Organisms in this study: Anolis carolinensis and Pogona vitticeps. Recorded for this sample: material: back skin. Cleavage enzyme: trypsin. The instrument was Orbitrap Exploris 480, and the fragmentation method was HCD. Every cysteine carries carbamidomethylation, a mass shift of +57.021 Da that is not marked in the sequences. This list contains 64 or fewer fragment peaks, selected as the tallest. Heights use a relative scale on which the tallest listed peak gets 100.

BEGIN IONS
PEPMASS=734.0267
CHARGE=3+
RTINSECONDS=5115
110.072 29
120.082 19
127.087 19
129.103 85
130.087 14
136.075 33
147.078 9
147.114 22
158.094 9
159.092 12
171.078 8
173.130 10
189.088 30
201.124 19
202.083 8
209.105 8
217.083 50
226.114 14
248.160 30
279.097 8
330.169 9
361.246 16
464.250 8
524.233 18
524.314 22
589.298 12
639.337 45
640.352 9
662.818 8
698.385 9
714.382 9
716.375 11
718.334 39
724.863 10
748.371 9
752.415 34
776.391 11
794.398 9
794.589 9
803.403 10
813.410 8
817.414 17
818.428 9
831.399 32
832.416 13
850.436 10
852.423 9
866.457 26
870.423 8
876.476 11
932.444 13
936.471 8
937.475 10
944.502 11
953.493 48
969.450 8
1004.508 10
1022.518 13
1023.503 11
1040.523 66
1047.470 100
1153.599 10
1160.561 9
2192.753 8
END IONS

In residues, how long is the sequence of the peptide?
The peptide has 19 residues.

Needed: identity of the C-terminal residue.
That is lysine (K).

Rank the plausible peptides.
SELKMEVDDLSSNIDYLTK
Reliability: fairly confident, 90%
Also possible: none

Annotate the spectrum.
m/z 129.103: y1-H2O+
m/z 130.087: y1-NH3+
m/z 136.075: imm. Y
m/z 147.114: y1+
m/z 173.130: internal LS-CO
m/z 189.088: a2+
m/z 201.124: internal LS
m/z 202.083: internal SN
m/z 217.083: b2+
m/z 248.160: y2+
m/z 279.097: internal DY
m/z 330.169: b3+
m/z 361.246: y3+
m/z 524.233: b9++
m/z 524.314: y4+
m/z 589.298: b5+
m/z 639.337: y5+
m/z 718.334: b6+
m/z 752.415: y6+
m/z 817.414: b7+
m/z 866.457: y7+
m/z 932.444: b8+
m/z 936.471: y8-NH3+
m/z 953.493: y8+
m/z 1022.518: y9-H2O+
m/z 1023.503: y9-NH3+
m/z 1040.523: y9+
m/z 1047.470: b9+
m/z 1153.599: y10+
m/z 1160.561: b10+

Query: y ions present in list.
y1, y2, y3, y4, y5, y6, y7, y8, y9 and y10.